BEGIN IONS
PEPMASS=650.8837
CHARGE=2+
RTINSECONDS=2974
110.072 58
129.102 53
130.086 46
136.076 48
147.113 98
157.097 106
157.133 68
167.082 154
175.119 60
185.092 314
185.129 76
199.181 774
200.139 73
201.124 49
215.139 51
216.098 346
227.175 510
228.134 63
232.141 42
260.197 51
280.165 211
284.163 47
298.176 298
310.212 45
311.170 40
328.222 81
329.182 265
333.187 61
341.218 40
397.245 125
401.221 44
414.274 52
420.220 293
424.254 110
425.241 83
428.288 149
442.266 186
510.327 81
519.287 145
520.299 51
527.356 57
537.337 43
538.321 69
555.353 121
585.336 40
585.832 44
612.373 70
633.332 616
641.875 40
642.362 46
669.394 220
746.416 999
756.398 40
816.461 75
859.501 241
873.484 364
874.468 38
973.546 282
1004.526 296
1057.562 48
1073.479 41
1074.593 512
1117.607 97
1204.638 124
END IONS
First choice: LLTNIINVSTGR
Probability correct: 0.99
Chemical formula: C56H101N17O18
Explained intensity: 65%
Cleavages seen: 10 of 11
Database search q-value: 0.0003
Taxon: Psylliodes chrysocephalus
Fragment ions:
m/z 175.119: y_1
m/z 199.181: a_2
m/z 200.139: int NI-CO
m/z 215.139: int LT
m/z 216.098: int TN
m/z 227.175: b_2
m/z 228.134: int NI
m/z 232.141: y_2
m/z 310.212: b_3-H2O
m/z 311.170: int LTN-H2O
m/z 328.222: b_3
m/z 329.182: int LTN
m/z 333.187: y_3
m/z 341.218: int NII
m/z 414.274: a_4
m/z 420.220: y_4
m/z 424.254: b_4-H2O
m/z 425.241: b_4-NH3
m/z 442.266: b_4
m/z 519.287: y_5
m/z 527.356: a_5
m/z 537.337: b_5-H2O
m/z 538.321: b_5-NH3
m/z 555.353: b_5
m/z 585.336: y_11-H2O²⁺
m/z 585.832: y_11-NH3²⁺
m/z 633.332: y_6
m/z 641.875: p-H2O²⁺
m/z 642.362: p-NH3²⁺
m/z 746.416: y_7
m/z 859.501: y_8
m/z 973.546: y_9
m/z 1057.562: y_10-NH3
m/z 1074.593: y_10

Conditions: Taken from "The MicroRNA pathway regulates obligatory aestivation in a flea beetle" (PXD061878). Species of origin: Psylliodes chrysocephalus. Experimental condition: material: whole body, adult females (pool of 4). Digestion protease: trypsin. Acquired on Q Exactive with HCD.